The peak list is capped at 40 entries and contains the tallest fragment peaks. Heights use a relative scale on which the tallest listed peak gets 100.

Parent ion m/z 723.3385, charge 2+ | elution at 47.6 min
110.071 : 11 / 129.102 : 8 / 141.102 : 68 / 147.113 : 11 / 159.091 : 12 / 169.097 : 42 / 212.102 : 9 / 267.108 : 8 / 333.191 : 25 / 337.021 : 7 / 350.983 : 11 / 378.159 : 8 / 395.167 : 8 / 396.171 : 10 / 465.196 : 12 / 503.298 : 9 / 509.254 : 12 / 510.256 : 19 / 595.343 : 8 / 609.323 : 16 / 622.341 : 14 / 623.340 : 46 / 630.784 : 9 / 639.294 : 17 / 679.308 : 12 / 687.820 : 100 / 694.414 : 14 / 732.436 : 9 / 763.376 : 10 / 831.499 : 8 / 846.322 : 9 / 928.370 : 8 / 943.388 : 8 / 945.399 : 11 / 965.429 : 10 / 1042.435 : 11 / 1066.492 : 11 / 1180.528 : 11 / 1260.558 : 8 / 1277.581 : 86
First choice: APPNTSDMEAVWK, almost certain
Modifications: none | Theoretical neutral mass: 1444.6657 Da | Precursor error: -2.2 ppm | Intensity explained: 64%
Annotation:
y1-H2O	129.102
a2	141.102
y1	147.113
Imm-W	159.091
b2	169.097
int PN	212.102
y2	333.191
y4	503.298
y11-NH3^2	630.784
y11^2	639.294
y12-NH3^2	679.308
y12^2	687.820
y6	763.376
b9	943.388
y8	965.429
y9	1066.492
y10	1180.528
y11-NH3	1260.558
y11	1277.581

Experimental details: The analysed material came from Homo sapiens. Spectra were acquired by HCD fragmentation.